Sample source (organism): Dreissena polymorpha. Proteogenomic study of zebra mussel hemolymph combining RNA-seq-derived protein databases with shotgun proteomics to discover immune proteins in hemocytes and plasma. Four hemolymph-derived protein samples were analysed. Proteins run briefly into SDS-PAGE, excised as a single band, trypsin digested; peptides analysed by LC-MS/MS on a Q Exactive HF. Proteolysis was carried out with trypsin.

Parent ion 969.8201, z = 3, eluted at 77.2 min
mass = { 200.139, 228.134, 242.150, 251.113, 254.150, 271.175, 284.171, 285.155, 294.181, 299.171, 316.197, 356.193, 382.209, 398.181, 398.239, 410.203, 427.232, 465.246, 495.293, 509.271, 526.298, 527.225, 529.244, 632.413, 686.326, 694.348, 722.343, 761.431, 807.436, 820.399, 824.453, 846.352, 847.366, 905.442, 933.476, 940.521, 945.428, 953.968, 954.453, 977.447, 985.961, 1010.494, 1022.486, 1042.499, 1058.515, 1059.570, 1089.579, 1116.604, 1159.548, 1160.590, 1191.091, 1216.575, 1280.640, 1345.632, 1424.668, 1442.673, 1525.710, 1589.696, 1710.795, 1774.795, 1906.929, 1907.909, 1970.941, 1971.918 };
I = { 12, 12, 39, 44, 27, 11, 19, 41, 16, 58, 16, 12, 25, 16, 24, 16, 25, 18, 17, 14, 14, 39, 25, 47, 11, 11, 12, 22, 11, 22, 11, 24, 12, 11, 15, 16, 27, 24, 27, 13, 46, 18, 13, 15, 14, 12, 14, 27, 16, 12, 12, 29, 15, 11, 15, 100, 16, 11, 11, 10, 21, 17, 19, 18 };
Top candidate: ANLQIGNILPVGQM(ox)PEGTIVC(cam)C(cam)LEHK
Confidence in the match: almost certain, 99%
Formula: C124H207N35O39S3; Error: -2.3 ppm; Matched intensity: 59%; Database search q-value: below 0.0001; Protein's organism: Dreissena polymorpha
Ion assignments: 1442.673 = y12 | 299.171 = b3 | 985.961 = y17^2 | 285.155 = internal-IGN | 242.150 = internal-LQ | 1216.575 = y10 | 254.150 = internal-PVG | 945.428 = y7 | 529.244 = internal-PVGQM(ox) | 382.209 = internal-PVGQ | 427.232 = b4 | 846.352 = y6 | 398.239 = internal-IGNI | 284.171 = y2 | 1970.941 = y17 | 410.203 = b4-NH3 | 1159.548 = y9 | 1525.710 = y13-CH4SO | 1042.499 = y18^2 | 1424.668 = y12-H2O | 1058.515 = y8 | 526.298 = y4 | 509.271 = y4-NH3 | 977.447 = y17-NH3^2 | 200.139 = internal-NL-CO | 228.134 = internal-NL | 356.193 = internal-NLQ | 686.326 = y5 | 694.348 = b7-NH3 | 1345.632 = y11 | 1589.696 = y13 | 271.175 = a3 | 824.453 = b8 | 807.436 = b8-NH3 | 1710.795 = y15-CH4SO | 1774.795 = y15